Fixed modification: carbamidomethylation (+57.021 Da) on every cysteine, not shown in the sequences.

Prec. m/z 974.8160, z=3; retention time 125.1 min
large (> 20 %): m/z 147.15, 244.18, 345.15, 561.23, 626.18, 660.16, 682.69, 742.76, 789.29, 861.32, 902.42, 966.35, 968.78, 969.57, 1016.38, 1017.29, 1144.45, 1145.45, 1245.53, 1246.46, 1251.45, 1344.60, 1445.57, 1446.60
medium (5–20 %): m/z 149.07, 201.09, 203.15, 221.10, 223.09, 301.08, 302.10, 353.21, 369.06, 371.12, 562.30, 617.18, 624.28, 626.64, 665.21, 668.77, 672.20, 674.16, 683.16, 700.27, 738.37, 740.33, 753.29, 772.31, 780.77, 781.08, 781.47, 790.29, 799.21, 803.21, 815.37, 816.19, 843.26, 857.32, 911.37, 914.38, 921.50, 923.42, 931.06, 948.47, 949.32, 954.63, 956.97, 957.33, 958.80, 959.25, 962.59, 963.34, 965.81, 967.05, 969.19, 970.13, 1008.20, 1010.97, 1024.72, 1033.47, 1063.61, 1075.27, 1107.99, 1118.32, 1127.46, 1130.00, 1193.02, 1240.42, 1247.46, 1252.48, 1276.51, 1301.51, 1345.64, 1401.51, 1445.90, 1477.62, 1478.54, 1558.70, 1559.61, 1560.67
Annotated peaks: [(147.15, "y1"), (244.18, "y2"), (345.15, "y3"), (561.23, "y5"), (660.16, "y6"), (789.29, "y7"), (902.42, "y8"), (1016.38, "y9"), (1144.45, "y10"), (1245.53, "y11"), (1344.60, "y12"), (1445.57, "y13"), (1558.70, "y14"), (861.32, "b9"), (1251.45, "b12"), (626.18, "b12(2+)"), (682.69, "b13(2+)"), (1477.62, "b14"), (1010.97, "b19(2+)"), (772.31, "y7-17"), (1127.46, "y10-17"), (843.26, "b9-18"), (968.78, "precursor-18(3+)"), (1017.29, "y9 iso1"), (1145.45, "y10 iso1"), (1246.46, "y11 iso1"), (1252.48, "b12 iso1"), (1345.64, "y12 iso1"), (1559.61, "y14 iso1")]
Ranking:
* ASEKDSGSVM(ox)QDLLTVTQNLEVSETPK (confidence 0.99)
Modifications: oxidation on M10
Formula: C121H204N32O49S
Precursor mass error: +2.9 ppm
Cleavages seen: 15 of 26
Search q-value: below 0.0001
Source protein: Melanoma-associated antigen D1 (Maged2, Q9ER67)
Location: 18-44

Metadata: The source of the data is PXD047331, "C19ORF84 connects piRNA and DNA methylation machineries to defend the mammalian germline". In terms of species, the sample is from Mus musculus. The sample was digested using trypsin. Measured on Orbitrap Fusion Lumos (HCD). The fragment scans are low resolution (about ±0.5 m/z).